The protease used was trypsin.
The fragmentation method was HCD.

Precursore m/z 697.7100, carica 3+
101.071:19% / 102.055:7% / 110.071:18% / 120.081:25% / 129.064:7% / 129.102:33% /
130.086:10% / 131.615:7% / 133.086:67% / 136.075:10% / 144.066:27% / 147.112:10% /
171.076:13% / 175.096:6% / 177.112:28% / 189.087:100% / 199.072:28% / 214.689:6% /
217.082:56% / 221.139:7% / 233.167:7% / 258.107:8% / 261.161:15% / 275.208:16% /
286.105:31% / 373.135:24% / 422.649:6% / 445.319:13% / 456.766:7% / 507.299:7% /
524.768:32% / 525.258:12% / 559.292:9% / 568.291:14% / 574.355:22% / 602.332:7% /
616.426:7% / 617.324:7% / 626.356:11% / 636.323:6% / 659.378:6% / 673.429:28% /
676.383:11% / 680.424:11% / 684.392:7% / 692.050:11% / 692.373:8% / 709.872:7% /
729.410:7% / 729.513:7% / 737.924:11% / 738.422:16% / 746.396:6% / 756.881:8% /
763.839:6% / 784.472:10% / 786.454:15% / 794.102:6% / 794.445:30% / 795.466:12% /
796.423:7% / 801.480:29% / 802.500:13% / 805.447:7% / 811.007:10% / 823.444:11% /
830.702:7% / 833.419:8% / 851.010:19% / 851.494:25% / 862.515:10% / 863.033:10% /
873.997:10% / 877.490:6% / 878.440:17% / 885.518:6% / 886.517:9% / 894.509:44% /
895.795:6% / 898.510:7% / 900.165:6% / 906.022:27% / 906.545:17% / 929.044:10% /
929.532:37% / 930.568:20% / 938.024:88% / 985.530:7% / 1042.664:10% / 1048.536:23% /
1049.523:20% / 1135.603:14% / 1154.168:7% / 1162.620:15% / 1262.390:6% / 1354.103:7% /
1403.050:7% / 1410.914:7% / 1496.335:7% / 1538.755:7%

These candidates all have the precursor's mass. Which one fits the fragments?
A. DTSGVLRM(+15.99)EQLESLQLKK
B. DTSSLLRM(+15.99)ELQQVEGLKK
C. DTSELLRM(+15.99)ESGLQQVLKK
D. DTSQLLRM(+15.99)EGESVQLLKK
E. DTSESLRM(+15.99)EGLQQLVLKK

The peptide is DTSSLLRM(+15.99)ELQQVEGLKK (B). The matched b and y ions number 5 for A, 13 for B, 5 for C, 5 for D and 6 for E.

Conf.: 99%
Peak labels: imm. Q 101.07, imm. E 102.06, y1-H2O 129.10, y1-NH3 130.09, y1 147.11, a2 189.09, b2-H2O 199.07, b2 217.08, y2 275.21, b3-H2O 286.11, b4-H2O 373.14, y4 445.32, y8-NH3^2 456.77, b9^2 525.26, y5 574.36, b6 617.32, y6 673.43, y7-NH3 784.47, y13^2 794.45, y7 801.48, y15-H2O^2 885.52, y15^2 894.51, y16-CH4SO^2 906.02, y8 929.53, y16^2 938.02